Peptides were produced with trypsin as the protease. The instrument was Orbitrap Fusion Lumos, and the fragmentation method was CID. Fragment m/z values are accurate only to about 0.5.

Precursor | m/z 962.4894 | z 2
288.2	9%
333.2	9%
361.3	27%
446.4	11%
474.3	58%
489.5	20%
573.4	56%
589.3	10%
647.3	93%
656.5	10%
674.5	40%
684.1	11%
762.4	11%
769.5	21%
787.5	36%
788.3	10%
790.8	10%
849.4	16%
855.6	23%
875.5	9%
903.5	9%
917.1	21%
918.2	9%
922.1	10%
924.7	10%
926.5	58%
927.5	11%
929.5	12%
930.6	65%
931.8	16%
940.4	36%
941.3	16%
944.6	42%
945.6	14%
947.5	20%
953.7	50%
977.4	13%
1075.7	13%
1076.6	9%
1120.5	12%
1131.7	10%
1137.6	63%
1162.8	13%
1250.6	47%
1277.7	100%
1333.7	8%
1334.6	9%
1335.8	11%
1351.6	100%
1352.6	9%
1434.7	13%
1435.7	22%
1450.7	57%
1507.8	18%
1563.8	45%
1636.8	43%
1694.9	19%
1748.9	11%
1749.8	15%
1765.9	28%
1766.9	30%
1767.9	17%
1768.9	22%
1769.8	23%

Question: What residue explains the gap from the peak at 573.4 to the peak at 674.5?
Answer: Here the gap is 101.1, a match for threonine (T) with its residue mass of 101.0.

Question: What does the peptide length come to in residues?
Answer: Its length is 14 residues.

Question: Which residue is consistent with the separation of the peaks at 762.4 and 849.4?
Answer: They sit 87.0 apart, and that matches serine (S) (residue mass 87.0).

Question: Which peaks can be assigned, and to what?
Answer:
* 288.2 = y2
* 333.2 = a1
* 361.3 = b1
* 446.4 = a2
* 474.3 = b2
* 489.5 = y8^2
* 573.4 = b3
* 647.3 = y5
* 656.5 = b4-18
* 674.5 = b4
* 762.4 = y6
* 769.5 = b5-18
* 787.5 = b5
* 788.3 = b5 M+1
* 849.4 = y7
* 929.5 = b6-18
* 947.5 = b6
* 953.7 = precursor-18^2
* 977.4 = y8
* 1075.7 = b7
* 1076.6 = b7 M+1
* 1120.5 = y9-17
* 1137.6 = y9
* 1250.6 = y10
* 1277.7 = b9
* 1333.7 = y11-18
* 1334.6 = y11-17
* 1351.6 = y11
* 1352.6 = y11 M+1
* 1450.7 = y12
* 1507.8 = b11
* 1563.8 = y13
* 1636.8 = b12
* 1749.8 = b13

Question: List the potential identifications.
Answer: {"(+229.16)-MLVTLC(+57.02)QSDTEEIR": 0.99}

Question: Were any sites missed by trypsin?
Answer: The peptide contains none.

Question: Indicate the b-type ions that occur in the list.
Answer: b1, b2, b3, b4, b5, b6, b7, b9, b11, b12 and b13.